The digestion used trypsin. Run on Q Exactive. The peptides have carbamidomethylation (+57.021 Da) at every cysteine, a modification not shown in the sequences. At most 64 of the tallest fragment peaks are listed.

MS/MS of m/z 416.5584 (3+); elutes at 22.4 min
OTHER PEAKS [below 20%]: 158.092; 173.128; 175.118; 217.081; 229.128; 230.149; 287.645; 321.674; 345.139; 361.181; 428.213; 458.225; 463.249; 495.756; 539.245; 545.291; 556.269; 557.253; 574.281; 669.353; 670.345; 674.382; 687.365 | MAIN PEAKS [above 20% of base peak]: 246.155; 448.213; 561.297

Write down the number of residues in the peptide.
11 residues in total.

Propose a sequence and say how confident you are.
TKSEQLLSDAR
P(correct): 99%

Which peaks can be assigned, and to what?
y_2 (246.155), y_4 (448.213), y_5 (561.297), b_6 (687.365), b_5 (574.281), y_1 (175.118), y_3 (361.181), int(SEQ) (345.139), b_2 (230.149), y_6 (674.382), b_5-17 (557.253), y_2-17 (229.128), b_6-18 (669.353), y_1-17 (158.092), b_4-18 (428.213), int(SE) (217.081), b_5^2+ (287.645), b_5-18 (556.269), int(SEQL) (458.225)

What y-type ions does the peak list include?
y1, y2, y3, y4, y5 and y6.